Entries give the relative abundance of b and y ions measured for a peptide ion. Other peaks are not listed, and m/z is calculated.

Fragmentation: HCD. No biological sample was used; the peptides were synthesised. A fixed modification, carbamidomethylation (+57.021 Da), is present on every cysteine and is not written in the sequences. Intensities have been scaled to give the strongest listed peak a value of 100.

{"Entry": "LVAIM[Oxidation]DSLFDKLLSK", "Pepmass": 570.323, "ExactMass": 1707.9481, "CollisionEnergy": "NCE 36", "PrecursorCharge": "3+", "mz": [147.113,213.160,234.145,284.197,294.708,347.229,397.281,425.755,460.313,482.297,525.813,583.327,588.408,656.844,659.343,703.435,713.387,746.375,748.905,798.439,850.503,963.587,1050.619,1165.646,1312.682,1362.734], "intensity": [31,100,88,32,1,38,3,6,28,4,17,11,39,56,3,36,16,2,20,2,63,25,30,45,17,2], "assignment": ["y1","b2","y2","b3","y5^2","y3","b4","y7^2","y4","y8^2","y9^2","y10^2","y5","y11^2","b6","y6","y12^2","b7","y13^2","y14^2","y7","y8","y9","y10","y11","b12"]}

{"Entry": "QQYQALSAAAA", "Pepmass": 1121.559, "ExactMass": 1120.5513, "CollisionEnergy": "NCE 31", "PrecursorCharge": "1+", "mz": [257.124,420.188,548.246,619.283,732.367,890.437], "intensity": [68,100,21,53,21,16], "assignment": ["b2","b3","b4","b5","b6","b8"]}

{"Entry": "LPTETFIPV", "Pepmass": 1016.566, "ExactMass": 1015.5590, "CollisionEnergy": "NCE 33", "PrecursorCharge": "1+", "mz": [211.144,215.139,312.192,328.223,441.234,475.292,542.282,689.350,802.435], "intensity": [17,37,15,7,31,5,44,100,17], "assignment": ["b2","y2","b3","y3","b4","y4","b5","b6","b7"]}

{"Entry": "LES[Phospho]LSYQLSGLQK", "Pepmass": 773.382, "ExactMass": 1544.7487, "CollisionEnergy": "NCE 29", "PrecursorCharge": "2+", "mz": [147.113,243.134,275.171,388.255,410.132,445.277,512.277,532.309,610.248,645.393,773.452,901.370,936.515,1023.547,1136.631,1303.629], "intensity": [19,38,16,9,18,29,17,57,5,47,97,3,59,100,13,13], "assignment": ["y1","b2","y2","y3","b3","y4","y9^2","y5","b5","y6","y7","b7","y8","y9","y10","y11"]}

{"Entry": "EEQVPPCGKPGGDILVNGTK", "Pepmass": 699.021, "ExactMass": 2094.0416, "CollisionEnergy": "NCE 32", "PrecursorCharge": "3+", "mz": [147.113,248.160,259.092,305.182,387.151,419.225,486.219,518.293,535.796,631.377,708.369,744.461,756.896,805.422,854.956,973.531,1070.584,1255.700,1415.731,1512.784], "intensity": [2,2,4,4,21,8,3,4,2,3,4,3,16,100,3,1,17,2,1,2], "assignment": ["y1","y2","b2","y3","b3","y4","b4","y5","y11^2","y6","y14^2","y7","y15^2","y16^2","y17^2","y10","y11","y13","y14","y15"]}

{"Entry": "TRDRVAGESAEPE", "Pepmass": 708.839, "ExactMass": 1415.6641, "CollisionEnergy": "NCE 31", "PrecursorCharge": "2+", "mz": [148.060,245.113,258.156,373.183,443.230,486.746,522.265,529.284,586.786,635.313,1043.523,1044.496,1159.523,1172.565], "intensity": [2,57,2,10,14,4,6,3,100,8,3,12,5,8], "assignment": ["y1","y2","b2","b3","b8^2","b9^2","b10^2","b4","b11^2","b12^2","b10","y10","y11","b11"]}

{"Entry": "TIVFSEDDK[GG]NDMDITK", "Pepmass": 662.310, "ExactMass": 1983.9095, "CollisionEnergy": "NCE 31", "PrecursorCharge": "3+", "mz": [147.113,215.139,248.160,314.207,361.245,476.271,539.763,607.312,654.790,719.312,722.339,762.828,836.382,885.896,1078.520,1193.547,1308.574,1524.648], "intensity": [21,100,41,17,12,18,5,20,9,7,21,46,77,43,15,14,14,11], "assignment": ["y1","b2","y2","b3","y3","y4","y8^2","y5","y10^2","y11^2","y6","y12^2","y7","y14^2","y8","y9","y10","y12"]}

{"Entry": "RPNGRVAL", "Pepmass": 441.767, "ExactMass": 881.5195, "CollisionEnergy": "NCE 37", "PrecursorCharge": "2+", "mz": [132.102,203.139,254.161,291.167,340.701,363.716,368.204,376.220,425.226,515.330,629.373,726.426], "intensity": [31,21,15,44,5,13,10,5,15,13,36,100], "assignment": ["y1","y2","b2","b5^2","b6^2","y7^2","b3","b7^2","b4","y5","y6","y7"]}

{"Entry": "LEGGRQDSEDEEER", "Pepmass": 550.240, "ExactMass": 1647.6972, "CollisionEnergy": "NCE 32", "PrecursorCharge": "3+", "mz": [175.119,243.134,304.162,433.204,544.236,562.247,675.282,677.274,703.793,768.314,806.316,893.348], "intensity": [5,10,5,3,2,7,3,6,100,47,2,3], "assignment": ["y1","b2","y2","y3","b10^2","y4","y11^2","y5","y12^2","y13^2","y6","y7"]}

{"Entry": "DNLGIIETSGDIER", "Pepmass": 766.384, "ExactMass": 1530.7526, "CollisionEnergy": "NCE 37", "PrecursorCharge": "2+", "mz": [175.119,230.077,304.162,343.161,400.183,417.246,513.267,532.273,589.294,676.326,777.374,906.416,1019.500,1132.584,1189.606,1302.690], "intensity": [36,92,6,21,38,44,8,3,11,15,44,55,100,16,46,4], "assignment": ["y1","b2","y2","b3","b4","y3","b5","y4","y5","y6","y7","y8","y9","y10","y11","y12"]}